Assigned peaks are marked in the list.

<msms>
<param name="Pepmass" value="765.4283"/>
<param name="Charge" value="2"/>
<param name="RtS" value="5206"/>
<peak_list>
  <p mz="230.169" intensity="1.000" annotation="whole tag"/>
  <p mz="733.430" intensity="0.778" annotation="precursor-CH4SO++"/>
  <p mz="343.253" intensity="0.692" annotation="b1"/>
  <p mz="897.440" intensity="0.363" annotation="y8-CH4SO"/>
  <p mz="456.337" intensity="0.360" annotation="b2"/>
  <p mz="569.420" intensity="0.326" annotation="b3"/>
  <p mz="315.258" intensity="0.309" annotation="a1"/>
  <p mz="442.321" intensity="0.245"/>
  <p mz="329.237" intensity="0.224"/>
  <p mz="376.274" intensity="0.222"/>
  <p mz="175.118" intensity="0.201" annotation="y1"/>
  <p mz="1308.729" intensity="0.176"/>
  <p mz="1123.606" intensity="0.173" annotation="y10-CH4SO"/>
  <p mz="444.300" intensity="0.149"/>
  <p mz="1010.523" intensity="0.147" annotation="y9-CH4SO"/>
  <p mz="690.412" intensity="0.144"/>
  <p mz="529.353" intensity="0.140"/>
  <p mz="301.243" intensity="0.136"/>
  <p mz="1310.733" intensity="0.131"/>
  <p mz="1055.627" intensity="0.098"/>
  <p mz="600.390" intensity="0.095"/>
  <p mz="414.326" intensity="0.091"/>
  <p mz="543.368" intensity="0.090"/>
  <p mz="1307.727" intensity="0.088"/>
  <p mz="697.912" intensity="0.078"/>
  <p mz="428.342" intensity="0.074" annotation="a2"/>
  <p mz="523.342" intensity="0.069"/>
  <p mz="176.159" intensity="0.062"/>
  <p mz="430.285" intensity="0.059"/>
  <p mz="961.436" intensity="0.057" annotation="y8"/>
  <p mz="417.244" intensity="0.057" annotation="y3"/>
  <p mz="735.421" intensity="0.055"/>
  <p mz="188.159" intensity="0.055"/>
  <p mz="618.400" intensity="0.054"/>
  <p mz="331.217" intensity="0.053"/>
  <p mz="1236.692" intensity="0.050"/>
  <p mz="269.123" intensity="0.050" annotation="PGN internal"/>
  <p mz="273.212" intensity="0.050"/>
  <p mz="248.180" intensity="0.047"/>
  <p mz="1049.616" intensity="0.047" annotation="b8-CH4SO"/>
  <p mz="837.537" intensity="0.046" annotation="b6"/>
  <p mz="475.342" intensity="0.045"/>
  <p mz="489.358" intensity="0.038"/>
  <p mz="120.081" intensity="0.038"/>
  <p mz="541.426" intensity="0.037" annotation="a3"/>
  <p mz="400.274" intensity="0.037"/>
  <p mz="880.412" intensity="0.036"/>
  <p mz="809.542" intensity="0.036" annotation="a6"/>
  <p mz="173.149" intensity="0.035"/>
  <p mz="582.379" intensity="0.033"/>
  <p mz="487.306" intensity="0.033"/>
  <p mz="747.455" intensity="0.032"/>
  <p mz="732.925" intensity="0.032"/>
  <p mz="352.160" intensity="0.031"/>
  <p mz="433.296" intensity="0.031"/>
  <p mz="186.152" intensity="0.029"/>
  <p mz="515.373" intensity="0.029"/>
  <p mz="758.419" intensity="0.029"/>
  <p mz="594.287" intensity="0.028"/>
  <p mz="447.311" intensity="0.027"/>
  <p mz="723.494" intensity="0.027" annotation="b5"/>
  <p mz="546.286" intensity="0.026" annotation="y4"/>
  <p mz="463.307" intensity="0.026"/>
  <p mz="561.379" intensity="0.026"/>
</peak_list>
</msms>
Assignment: [+229.1629]-LILPGNM[+15.9949]EIER
Match confidence: 99%
Molecular formula: C64[13C]4H117N16[15N]O20S
Intensity explained: 59%
Organism: Drosophila melanogaster
Precursor neutral mass: 1528.842 Da
Order taken from the database: P4-G5, I9-E10

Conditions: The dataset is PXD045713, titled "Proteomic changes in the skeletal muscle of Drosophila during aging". Biological source: Drosophila melanogaster. Conditions of this sample: run type: fraction series; strain: w1118; material: thorax (skeletal muscle), male; mixed conditions: age 1 week and 8 weeks; fraction: 4. The protease used was trypsin. Precursors were fragmented using HCD; instrument: Orbitrap Fusion.